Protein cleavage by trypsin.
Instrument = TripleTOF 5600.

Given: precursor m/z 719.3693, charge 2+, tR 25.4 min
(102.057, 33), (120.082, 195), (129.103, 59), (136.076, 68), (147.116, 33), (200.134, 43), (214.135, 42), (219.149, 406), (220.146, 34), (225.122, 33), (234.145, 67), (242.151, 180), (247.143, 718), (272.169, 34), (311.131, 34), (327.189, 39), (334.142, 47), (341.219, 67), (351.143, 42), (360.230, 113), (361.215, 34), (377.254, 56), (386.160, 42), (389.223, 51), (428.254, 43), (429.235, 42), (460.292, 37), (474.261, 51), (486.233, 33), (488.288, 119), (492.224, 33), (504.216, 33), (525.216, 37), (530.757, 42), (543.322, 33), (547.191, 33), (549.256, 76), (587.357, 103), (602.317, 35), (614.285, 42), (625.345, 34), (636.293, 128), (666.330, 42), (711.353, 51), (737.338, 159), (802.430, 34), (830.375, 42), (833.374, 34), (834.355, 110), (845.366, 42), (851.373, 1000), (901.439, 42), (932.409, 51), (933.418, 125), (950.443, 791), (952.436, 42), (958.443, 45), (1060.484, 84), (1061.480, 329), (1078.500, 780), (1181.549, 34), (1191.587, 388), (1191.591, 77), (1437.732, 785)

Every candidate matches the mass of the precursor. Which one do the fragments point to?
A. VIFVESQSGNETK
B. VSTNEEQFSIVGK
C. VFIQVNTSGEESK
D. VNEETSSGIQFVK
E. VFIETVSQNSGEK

The peptide is VFIQVNTSGEESK (C).

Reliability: high, 99%
Annotation: imm. F at 120.08, y1-18 at 129.10, a2 at 219.15, y2 at 234.15, int IQ at 242.15, b2 at 247.14, int IQV at 341.22, b3 at 360.23, a4 at 460.29, b4 at 488.29, y4 at 492.22, y10-18^2 at 530.76, y5 at 549.26, b5 at 587.36, y6 at 636.29, y7 at 737.34, b7 at 802.43, y8-18 at 833.37, y8-17 at 834.36, y8 at 851.37, y9-17 at 933.42, y9 at 950.44, y10-18 at 1060.48, y10-17 at 1061.48, y10 at 1078.50, y11 at 1191.59, parent at 1437.73